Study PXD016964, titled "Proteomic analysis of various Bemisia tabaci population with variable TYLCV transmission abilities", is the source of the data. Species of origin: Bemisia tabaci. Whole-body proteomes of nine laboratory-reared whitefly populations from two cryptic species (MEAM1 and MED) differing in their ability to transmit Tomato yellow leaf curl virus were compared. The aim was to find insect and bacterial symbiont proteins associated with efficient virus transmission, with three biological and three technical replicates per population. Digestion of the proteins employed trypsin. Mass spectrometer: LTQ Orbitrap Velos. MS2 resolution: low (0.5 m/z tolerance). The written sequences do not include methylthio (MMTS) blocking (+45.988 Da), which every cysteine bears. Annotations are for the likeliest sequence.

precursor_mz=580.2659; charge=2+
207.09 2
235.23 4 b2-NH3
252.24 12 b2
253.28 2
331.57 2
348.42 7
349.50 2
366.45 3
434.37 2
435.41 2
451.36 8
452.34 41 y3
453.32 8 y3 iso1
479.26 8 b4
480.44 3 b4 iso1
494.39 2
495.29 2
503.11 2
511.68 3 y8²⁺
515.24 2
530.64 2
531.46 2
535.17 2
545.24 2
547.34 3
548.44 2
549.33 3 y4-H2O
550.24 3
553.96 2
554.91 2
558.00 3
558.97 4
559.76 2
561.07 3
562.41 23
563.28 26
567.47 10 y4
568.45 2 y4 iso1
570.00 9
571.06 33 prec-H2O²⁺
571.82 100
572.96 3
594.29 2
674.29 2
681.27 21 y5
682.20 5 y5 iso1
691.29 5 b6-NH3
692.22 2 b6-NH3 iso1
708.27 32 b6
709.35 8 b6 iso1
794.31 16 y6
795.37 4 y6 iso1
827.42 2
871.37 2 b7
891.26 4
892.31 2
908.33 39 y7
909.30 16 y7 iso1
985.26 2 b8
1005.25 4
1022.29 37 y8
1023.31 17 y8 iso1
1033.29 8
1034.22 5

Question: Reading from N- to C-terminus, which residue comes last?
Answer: Arginine (R).

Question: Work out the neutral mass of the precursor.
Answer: It is 1158.517 Da, since (m/z − 1.00728) × 2 gives that value.

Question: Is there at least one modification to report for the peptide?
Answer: None to report.

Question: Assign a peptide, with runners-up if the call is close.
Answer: HNNINDYNR
How sure: 99%
Competing matches: none in contention